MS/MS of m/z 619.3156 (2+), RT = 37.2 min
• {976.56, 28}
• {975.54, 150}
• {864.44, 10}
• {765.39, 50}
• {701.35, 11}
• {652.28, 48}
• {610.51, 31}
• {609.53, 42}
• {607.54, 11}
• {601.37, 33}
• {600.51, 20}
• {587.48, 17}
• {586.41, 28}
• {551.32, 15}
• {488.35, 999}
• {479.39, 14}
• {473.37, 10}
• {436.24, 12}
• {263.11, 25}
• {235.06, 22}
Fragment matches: 488.35 [y9²⁺] | 975.54 [y9] | 765.39 [y7] | 652.28 [y6] | 586.41 [b5] | 976.56 [y9 isotope] | 263.11 [b2] | 235.06 [a2] | 436.24 [y4] | 473.37 [b4]
Hits:
1. YVPIITDGGM(ox)R (99%)
Modified residues: oxidation on M10
Molecular formula: C54H88N14O17S
Precursor mass error: -0.5 ppm
Backbone bonds with an ion: 4 of 10
Order not fixed by the main ion series: Y1-V2, P3-I4, T6-D7, G8-R11

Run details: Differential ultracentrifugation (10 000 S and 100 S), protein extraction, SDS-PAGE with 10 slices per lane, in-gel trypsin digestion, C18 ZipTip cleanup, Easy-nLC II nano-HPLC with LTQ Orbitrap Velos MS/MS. Sample details: run type: fraction series; organism: Methanosaeta and Candidatus Velamenicoccus archaeovorus (enrichment culture); material: cells; medium: methanogenic medium with limonene as carbon source; extract: 10 000 S pellet (10kS cells); fraction: gel slice 01. Digested with trypsin. Measured on LTQ Orbitrap Velos (CID). Fragment masses are of low resolution, good to about 0.5 m/z.